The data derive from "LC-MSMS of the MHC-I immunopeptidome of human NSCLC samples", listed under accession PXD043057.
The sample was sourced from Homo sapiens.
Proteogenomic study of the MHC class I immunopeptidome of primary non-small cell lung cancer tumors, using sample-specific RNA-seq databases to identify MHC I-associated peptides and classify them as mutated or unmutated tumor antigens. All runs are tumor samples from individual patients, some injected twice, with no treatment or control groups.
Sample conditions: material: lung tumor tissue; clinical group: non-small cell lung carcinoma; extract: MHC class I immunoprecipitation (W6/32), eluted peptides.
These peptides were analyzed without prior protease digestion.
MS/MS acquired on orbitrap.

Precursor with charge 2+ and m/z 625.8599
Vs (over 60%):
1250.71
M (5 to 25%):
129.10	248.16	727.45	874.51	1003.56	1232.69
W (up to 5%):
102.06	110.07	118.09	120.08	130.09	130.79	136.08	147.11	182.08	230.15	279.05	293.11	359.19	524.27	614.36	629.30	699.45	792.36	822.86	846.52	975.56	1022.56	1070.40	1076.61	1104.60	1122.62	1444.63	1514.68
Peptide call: RVLTSGIFETK
Reliability: 99%
Mods: none
Calculated monoisotopic mass: 1249.7030 Da
Share of listed intensity explained: 84%
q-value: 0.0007
From protein: Guanine nucleotide-binding protein G(s) subunit alpha isoforms short (GNAS, P63092)
Residues: 201-211
Species: Homo sapiens
Measured neutral mass: 1249.705 Da
Order not shown by the fragments: R1-G6
Annotation: 147.11 = y1; 248.16 = y2; 524.27 = y4; 614.36 = b6; 727.45 = b7; 874.51 = b8; 1003.56 = b9; 1104.60 = b10; 129.10 = y1-H2O; 130.09 = y1-NH3; 230.15 = y2-H2O; 359.19 = y3-H2O; 1076.61 = y10-H2O; 699.45 = a7; 846.52 = a8; 975.56 = a9; 1250.71 = precursor; 102.06 = immonium E; 120.08 = immonium F